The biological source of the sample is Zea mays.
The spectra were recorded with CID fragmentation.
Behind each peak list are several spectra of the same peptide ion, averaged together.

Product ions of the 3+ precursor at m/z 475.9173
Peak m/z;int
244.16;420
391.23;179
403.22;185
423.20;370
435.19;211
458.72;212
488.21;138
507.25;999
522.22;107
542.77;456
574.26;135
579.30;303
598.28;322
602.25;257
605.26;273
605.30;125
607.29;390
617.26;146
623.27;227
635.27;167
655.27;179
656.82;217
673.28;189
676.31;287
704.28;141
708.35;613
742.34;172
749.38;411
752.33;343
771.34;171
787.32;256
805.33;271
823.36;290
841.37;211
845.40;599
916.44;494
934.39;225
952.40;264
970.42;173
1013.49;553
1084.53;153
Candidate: LVEAPAHESTFPK, 0.99
Modified residues: none
Explained intensity: 58%
Assigned peaks: y2 (244.16) | y3 (391.23) | y7^2 (423.20) | internal-PAHE (435.19) | y8^2 (458.72) | y9^2 (507.25) | internal-PAHES (522.22) | y10^2 (542.77) | y5 (579.30) | y11-H2O^2 (598.28) | y11^2 (607.29) | internal-PAHEST (623.27) | y12^2 (656.82) | y6 (708.35) | y7 (845.40) | y8 (916.44) | y9 (1013.49) | y10 (1084.53)